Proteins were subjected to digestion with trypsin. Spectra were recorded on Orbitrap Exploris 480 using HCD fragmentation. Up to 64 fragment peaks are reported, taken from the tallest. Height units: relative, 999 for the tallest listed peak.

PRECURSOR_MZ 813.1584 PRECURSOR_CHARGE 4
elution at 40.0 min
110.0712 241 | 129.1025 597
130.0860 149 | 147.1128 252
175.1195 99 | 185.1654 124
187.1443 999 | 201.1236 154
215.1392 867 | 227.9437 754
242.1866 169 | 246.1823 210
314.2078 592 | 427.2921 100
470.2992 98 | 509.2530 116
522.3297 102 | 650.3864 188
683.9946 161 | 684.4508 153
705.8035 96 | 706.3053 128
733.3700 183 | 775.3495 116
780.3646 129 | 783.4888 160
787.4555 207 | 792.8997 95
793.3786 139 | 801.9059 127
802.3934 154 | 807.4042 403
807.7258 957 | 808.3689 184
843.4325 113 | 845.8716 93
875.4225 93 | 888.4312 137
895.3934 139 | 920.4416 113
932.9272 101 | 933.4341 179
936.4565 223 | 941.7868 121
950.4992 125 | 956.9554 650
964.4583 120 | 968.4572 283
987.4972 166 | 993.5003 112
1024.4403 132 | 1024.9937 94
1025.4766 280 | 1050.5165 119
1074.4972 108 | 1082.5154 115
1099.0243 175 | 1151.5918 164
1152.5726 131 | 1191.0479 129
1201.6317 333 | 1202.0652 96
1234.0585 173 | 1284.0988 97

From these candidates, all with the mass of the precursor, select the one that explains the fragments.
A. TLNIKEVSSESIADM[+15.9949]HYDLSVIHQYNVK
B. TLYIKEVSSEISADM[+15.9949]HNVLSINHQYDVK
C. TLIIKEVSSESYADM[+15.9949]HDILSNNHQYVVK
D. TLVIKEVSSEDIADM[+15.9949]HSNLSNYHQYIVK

Candidate D: TLVIKEVSSEDIADM[+15.9949]HSNLSNYHQYIVK. Matching the b and y ions to the spectrum gives 5 for A, 6 for B, 6 for C and 23 for D.

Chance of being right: 0.99
Fragment annotation: 110.0712 = Imm-H, 129.1025 = y1-H2O, 130.0860 = y1-NH3, 147.1128 = y1, 187.1443 = a2, 201.1236 = internal-LS, 215.1392 = b2, 242.1866 = internal-IK, 246.1823 = y2, 314.2078 = b3, 427.2921 = b4, 470.2992 = internal-VIKE, 522.3297 = y4, 650.3864 = y5, 733.3700 = y12++, 783.4888 = b7, 787.4555 = y6, 792.8997 = y13-H2O++, 801.9059 = y13++, 875.4225 = y14++, 932.9272 = y15++, 933.4341 = y15++ iso1, 936.4565 = b17++, 941.7868 = y24+++, 950.4992 = y7, 964.4583 = b25+++, 968.4572 = y16++, 1024.9937 = y17++, 1050.5165 = y18-CH4SO++, 1082.5154 = y18++, 1151.5918 = y9, 1201.6317 = b11, 1202.0652 = y21-CH4SO++, 1234.0585 = y21++